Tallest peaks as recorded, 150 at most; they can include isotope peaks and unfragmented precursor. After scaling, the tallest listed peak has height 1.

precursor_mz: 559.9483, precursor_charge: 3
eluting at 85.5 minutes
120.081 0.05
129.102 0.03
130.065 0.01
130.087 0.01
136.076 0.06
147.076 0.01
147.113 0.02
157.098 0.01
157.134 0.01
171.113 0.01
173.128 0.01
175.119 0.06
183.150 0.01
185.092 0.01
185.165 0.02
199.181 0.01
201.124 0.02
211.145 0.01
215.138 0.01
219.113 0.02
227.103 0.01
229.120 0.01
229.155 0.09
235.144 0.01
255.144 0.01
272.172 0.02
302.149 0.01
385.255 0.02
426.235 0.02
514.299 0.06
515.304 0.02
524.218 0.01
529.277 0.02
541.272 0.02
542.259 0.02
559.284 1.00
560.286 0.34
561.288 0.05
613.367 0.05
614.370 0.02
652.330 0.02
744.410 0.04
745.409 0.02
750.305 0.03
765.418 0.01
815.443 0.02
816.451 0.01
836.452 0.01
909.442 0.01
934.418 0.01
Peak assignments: 175.119 -> y1+; 272.172 -> y2+; 385.255 -> y3+; 514.299 -> y4+; 613.367 -> y5+; 744.410 -> y6+; 815.443 -> y7+; 524.218 -> b4+; 750.305 -> b6+; 934.418 -> b8+; 255.144 -> y2-NH3+; 426.235 -> b4-H3PO4+; 652.330 -> b6-H3PO4+; 765.418 -> b7-H3PO4+; 836.452 -> b8-H3PO4+; 183.150 -> internal IP-CO; 201.124 -> internal DI-CO; 211.145 -> internal IP; 227.103 -> internal PE; 229.120 -> internal DI; 515.304 -> y4+ M+1; 614.370 -> y5+ M+1; 745.409 -> y6+ M+1; 816.451 -> y7+ M+1
Best hit: KS(ph)DIPELAMVEIPR (95%)
Modifications: phosphorylation on S2; Mass error: +1.3 ppm; Backbone bonds with an ion: 9 of 13; Protein match: Uncharacterized protein (GL50803_006464, A8B467); Location: 866-879; Observed mass: 1676.823 Da

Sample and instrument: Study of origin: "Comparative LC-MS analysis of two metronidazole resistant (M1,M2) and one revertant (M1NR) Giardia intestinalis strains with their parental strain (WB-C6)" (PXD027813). Species sampled: Giardia lamblia ATCC 50803. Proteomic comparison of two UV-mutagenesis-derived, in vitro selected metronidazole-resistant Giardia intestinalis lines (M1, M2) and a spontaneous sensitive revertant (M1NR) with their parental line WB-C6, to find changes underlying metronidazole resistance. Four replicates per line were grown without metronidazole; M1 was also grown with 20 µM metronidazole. Proteolytic enzyme: trypsin. Instrument = Q Exactive Plus; fragmentation = HCD.